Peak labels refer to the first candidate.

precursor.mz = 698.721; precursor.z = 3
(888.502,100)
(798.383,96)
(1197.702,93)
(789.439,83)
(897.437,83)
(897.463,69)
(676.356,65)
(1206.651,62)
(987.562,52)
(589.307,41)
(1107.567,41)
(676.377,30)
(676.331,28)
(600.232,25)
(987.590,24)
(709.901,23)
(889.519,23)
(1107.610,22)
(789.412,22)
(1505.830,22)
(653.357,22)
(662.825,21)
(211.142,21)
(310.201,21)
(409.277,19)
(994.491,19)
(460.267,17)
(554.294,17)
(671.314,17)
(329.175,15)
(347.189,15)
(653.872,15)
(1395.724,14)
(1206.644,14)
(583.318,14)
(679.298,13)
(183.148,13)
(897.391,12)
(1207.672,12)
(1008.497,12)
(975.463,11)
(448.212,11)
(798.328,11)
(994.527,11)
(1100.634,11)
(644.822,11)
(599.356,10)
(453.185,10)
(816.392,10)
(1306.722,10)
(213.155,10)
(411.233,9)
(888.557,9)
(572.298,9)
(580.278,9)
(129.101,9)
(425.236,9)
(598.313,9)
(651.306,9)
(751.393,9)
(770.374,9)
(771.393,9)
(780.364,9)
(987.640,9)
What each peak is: 347.189 -> y3 +EAK, 460.267 -> y4 +L, 589.307 -> y5 +E, 676.356 -> y6 +S, 789.439 -> y7 +I, 888.502 -> y8 +V, 987.562 -> y9 +V, 1100.634 -> y10 +L, 1197.702 -> y11 +P, 599.356 -> y11 2+, 600.232 -> b5, 798.383 -> b7 +VV, 897.437 -> b8 +V, 994.491 -> b9 +P, 1107.567 -> b10 +L, 554.294 -> b10 2+, 1206.651 -> b11 +V, 653.357 -> b12 2+ +V, 709.901 -> b13 2+ +I, 1505.830 -> b14 +S, 129.101 -> y1-H2O, 329.175 -> y3-H2O, 572.298 -> y5-NH3, 780.364 -> b7-H2O, 770.374 -> a7, 183.148 -> internal PL-CO, 211.142 -> internal PL, 409.277 -> internal VVPL
Possible identities:
1. FAEHDVVVPLVVISELEAK (0.99)
Mods: none; Molecular formula: C97H156N22O29; Theoretical neutral mass: 2093.1409 Da; Backbone bonds with an ion: 11 of 18; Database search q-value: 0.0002

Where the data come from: The study checks expression of a recombinant fusion protein (MPB70 C-terminal region with the SARS-CoV-2 spike receptor-binding domain) in Mycobacterium bovis BCG. Culture filtrate and cell lysate of parental BCG and recombinant BCG 70C-RBD were separated by SDS-PAGE, and bands near 40 and 60 kDa were analysed by LC-MS/MS. Conditions of this sample: organism: Mycobacterium bovis BCG; medium: Sauton medium; extract: SDS-PAGE gel band, in-gel trypsin digest. Digestion enzyme: trypsin. The mass spectrometer used for acquisition was TripleTOF 5600.